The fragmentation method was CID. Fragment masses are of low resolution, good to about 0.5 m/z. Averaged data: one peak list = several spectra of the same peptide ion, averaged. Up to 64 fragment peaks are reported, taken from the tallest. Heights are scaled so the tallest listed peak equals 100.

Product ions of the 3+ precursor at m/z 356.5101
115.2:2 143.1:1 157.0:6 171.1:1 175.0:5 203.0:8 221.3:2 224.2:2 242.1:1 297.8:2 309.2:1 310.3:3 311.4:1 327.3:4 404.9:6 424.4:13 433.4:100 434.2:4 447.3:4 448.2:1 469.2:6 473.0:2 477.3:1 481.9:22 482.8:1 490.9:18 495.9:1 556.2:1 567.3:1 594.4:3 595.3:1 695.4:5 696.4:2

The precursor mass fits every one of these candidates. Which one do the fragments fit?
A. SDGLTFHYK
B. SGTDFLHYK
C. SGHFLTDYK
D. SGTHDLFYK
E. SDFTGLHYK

A, sequence SDGLTFHYK. Tally of matched b and y ions: 10 for A, 4 for B, 2 for C, 2 for D and 7 for E.

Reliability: 99%
Peak annotations: 310.3: y2, 447.3: y3, 594.4: y4, 695.4: y5, 404.9: y6^2, 433.4: y7^2, 490.9: y8^2, 203.0: b2, 424.4: y7-H2O^2, 481.9: y8-H2O^2, 448.2: y3+i, 595.3: y4+i, 696.4: y5+i